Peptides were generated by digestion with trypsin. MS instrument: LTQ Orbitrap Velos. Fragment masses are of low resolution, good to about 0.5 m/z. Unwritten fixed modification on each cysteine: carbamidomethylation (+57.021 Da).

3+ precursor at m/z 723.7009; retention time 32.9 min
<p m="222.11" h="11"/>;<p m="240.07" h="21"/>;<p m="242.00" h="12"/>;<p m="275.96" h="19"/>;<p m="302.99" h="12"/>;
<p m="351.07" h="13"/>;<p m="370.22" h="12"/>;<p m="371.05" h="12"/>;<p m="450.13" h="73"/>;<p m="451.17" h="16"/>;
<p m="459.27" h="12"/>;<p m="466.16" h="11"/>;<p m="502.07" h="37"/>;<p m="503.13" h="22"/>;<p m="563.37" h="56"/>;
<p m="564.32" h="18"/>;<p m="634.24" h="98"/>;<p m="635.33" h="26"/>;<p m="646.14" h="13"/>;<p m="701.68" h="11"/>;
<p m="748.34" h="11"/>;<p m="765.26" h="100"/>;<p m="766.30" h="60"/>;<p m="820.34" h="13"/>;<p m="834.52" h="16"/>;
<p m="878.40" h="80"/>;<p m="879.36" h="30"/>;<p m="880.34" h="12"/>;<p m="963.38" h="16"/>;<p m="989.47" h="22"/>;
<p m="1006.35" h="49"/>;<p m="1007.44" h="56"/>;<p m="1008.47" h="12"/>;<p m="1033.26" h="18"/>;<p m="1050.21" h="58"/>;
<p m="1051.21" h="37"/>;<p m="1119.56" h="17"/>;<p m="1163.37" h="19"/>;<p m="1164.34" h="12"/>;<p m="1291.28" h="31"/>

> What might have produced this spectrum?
{"KEEDGSSSTEIQLMAIFKR": "99%"}

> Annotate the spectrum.
b2-H2O = 240.07; y2 = 302.99; y3 = 450.13; y3 iso1 = 451.17; b4 = 502.07; y4 = 563.37; y4 iso1 = 564.32; y5 = 634.24; y5 iso1 = 635.33; b6 = 646.14; y6-NH3 = 748.34; y6 = 765.26; y6 iso1 = 766.30; b8 = 820.34; y15++ = 834.52; y7 = 878.40; y7 iso1 = 879.36; y8-NH3 or b18-NH3++ = 989.47; y8 = 1006.35; b10-NH3 = 1033.26; b10 = 1050.21; b10 iso1 = 1051.21; y9 = 1119.56; b11 = 1163.37; b11 iso1 = 1164.34; b12 = 1291.28

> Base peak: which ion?
Ion: y6. m/z: 765.26. Corresponds to the last 6 residues (MAIFKR), charge 1+.

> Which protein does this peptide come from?
Interphotoreceptor matrix proteoglycan 1 (Impg1, Q8R1W8), residues 295 to 313.